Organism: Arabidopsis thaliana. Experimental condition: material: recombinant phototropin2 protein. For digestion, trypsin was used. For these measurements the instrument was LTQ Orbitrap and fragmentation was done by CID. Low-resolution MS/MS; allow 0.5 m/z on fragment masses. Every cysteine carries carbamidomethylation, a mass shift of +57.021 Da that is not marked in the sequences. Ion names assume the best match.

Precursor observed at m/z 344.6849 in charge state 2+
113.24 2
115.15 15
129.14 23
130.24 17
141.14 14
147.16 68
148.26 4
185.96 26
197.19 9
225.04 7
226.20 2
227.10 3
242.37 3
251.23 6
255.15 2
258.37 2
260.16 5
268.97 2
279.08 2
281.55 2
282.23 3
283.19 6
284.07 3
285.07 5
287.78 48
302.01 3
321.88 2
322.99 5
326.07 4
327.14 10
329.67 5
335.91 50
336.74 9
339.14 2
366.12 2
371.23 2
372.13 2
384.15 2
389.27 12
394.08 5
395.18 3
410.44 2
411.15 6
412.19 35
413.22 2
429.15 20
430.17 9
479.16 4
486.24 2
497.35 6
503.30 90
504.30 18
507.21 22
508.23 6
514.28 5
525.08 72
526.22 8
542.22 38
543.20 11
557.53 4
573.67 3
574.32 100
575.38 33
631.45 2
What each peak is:
115.15,b_2
129.14,y_1-H2O
147.16,y_1
185.96,b_3
260.16,y_2
282.23,b_4-H2O
283.19,b_4-NH3
287.78,y_5++
335.91,parent-H2O++
371.23,y_3-H2O
389.27,y_3
411.15,b_5-H2O
412.19,b_5-NH3
413.22,b_5-NH3 isotope
429.15,b_5
486.24,y_4-NH3
503.30,y_4
504.30,y_4 isotope
514.28,a_6
542.22,b_6
543.20,b_6 isotope
574.32,y_5
575.38,y_5 isotope
631.45,y_6
Matches:
#1 GGANEIK (high)
Modified residues: none
Elemental formula: C28H49N9O11
Calculated monoisotopic mass: 687.3552 Da
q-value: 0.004
Observed mass: 687.355 Da